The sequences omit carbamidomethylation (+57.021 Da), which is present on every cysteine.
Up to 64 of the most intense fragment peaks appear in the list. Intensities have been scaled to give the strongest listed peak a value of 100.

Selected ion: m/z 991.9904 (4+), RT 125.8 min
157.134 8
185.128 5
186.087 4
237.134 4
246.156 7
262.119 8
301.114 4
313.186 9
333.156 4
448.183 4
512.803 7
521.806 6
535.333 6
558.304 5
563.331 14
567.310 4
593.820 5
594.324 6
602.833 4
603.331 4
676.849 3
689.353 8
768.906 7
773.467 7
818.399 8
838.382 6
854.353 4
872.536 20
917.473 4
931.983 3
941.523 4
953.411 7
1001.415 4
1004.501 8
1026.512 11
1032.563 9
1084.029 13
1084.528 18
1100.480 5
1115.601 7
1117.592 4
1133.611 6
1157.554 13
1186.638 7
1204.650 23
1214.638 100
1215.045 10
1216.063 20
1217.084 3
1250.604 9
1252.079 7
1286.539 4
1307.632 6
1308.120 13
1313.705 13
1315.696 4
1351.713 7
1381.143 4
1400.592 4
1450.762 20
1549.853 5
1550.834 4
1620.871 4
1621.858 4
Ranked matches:
* AIQLHPLVCTAFNADFDGDQMAVHVPLSVESQVEAR, probability 99%
Mods: only the fixed ones | Chemical formula: C173H270N48O55S2 | Backbone bonds with an ion: 25 of 35 | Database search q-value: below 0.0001 | Protein: DNA-directed RNA polymerase subunit beta' (rpoC, Q6MJ10) | Order taken from the database: A1-I2, L4-H5, P6-L7, G18-M21, S31-E34, A35-R36
Marked peaks: 1214.638 y11+, 1204.650 b11+, 1450.762 y13+, 872.536 b8+, 1084.528 y20++ M+1, 563.331 b5+, 1313.705 y12+, 1157.554 y21++, 1084.029 y20++, 1026.512 y19++, 313.186 b3+, 1032.563 b9+, 1250.604 y23++, 262.119 internal FN, 157.134 a2+, 818.399 y7+, 689.353 y6+, 1004.501 y9+, 246.156 y2+, 1351.713 b12+, 1186.638 b11-H2O+, 773.467 b7+, 768.906 b14++, 1115.601 b10-H2O+, 594.324 b11-NH3++, 1307.632 y24++, 535.333 a5+, 1133.611 b10+, 593.820 b11-H2O++, 558.304 b10-H2O++, 1549.853 y14+, 185.128 b2+, 603.331 b11++ M+1, 1381.143 y25++, 301.114 internal NAD, 237.134 internal VH, 186.087 internal NA, 567.310 b10++, 1620.871 y15+, 333.156 internal AFN, 448.183 internal FNAD, 917.473 y8+, 1117.592 y10+, 602.833 b11++, 931.983 y17-NH3++

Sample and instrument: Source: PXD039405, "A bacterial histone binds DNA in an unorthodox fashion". Experimental condition: organism: Bdellovibrio bacteriovorus; material: cells; extract: whole cell extract; method: Q Exactive, HCD, 120 min gradient. Protease for the digest: trypsin. These are HCD spectra.